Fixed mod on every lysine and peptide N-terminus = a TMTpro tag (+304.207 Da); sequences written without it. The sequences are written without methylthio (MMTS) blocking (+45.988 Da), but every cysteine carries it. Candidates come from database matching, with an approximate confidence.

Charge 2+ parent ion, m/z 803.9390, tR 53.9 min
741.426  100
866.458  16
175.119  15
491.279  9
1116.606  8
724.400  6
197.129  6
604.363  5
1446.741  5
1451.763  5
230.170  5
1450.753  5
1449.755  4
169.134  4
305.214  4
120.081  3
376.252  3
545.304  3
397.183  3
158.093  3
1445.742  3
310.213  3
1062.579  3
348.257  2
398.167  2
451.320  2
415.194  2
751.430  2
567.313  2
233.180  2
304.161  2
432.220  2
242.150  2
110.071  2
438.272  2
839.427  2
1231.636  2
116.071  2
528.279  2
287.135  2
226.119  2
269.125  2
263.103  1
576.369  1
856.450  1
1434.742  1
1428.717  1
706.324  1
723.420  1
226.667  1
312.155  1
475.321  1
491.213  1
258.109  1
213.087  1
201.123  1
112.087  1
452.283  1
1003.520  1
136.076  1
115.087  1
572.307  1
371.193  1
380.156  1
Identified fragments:
y1	175.119
y2	304.161
y3	432.220
y4	545.304
y6	741.426
y7	856.450
y8	1003.520
y9	1116.606
y10	1231.636
b1	376.252
b2	491.279
b3	604.363
b4	751.430
b5	866.458
b7	1062.579
y1-NH3	158.093
y2-NH3	287.135
y3-NH3	415.194
y4-NH3	528.279
y6-H2O	723.420
y6-NH3	724.400
y7-NH3	839.427
a1	348.257
a3	576.369
internal PV-CO	169.134
internal PV	197.129
internal DP	213.087
internal IQ	242.150
internal QE	258.109
internal FD	263.103
internal PVI	310.213
internal DPV	312.155
internal IQE	371.193
internal PVIQ	438.272
internal DLFD	491.213
internal PVIQE	567.313
imm R-NH3	112.087
imm F	120.081
cleaved tag	305.214
Leading candidate: ADLFDPVIQER (prob. 0.99)
Modifications: only the fixed ones | Precursor error: -3.3 ppm | Bond coverage: 9 of 10 | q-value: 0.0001 | From protein: Creatine kinase U-type, mitochondrial (CKMT1A, P12532) | Residues: 119-129 | Taxon: Homo sapiens | Neutral mass: 1605.863 Da | Specificity: one end was not made by the enzyme

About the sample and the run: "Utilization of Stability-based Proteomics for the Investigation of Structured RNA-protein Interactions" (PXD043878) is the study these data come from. The sample was taken from Homo sapiens. Experimental condition: strain: LNCaP; material: nuclear lysate. Protein cleavage by trypsin. MS2 spectra: HCD, acquired on Orbitrap Exploris 480.